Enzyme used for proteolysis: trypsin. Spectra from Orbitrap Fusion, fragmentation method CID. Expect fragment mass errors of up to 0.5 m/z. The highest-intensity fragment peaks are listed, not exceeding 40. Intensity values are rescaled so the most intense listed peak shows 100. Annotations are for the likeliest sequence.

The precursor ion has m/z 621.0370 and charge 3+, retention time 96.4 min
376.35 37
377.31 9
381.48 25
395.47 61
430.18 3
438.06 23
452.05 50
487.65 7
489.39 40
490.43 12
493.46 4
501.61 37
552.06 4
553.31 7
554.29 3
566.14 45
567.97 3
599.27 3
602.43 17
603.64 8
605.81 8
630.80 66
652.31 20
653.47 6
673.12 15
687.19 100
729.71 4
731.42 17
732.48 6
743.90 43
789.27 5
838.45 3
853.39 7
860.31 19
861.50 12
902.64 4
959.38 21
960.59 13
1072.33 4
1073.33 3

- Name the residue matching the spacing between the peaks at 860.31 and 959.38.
  The match is valine (V): gap 99.07, residue mass 99.07.

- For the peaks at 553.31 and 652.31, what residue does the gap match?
  Delta = 99.00; match: valine (V) (residue mass 99.07).

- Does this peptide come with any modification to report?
  Yes. On the peptide: a TMT 6/10/11-plex tag on the N-terminus and a TMT 6/10/11-plex tag on K12.

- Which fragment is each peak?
  y1+ 376.35; y2+ 489.39; y3+ 602.43; y4+ 731.42; y5+ 860.31; y6+ 959.38; y8++ 605.81; b3+ 553.31; b4+ 652.31; b5+ 789.27; b5++ 395.47; b6+ 902.64; b6++ 452.05; b7++ 501.61; b8++ 566.14; b9++ 630.80; b10++ 687.19; b11++ 743.90; y1+ iso1 377.31; y2+ iso1 490.43; b3+ iso1 554.29; b4+ iso1 653.47; y4+ iso1 732.48; y5+ iso1 861.50

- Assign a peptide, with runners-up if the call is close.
  [TMT6plex]-EGHVHIVEELLK[TMT6plex]
Confidence in the match: 99%

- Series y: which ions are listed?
  y1, y2, y3, y4, y5, y6 and y8.

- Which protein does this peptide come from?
  Kinase D-interacting substrate of 220 kDa (KIDINS220, Q9ULH0), residues 81 to 92.

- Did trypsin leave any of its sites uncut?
  Zero.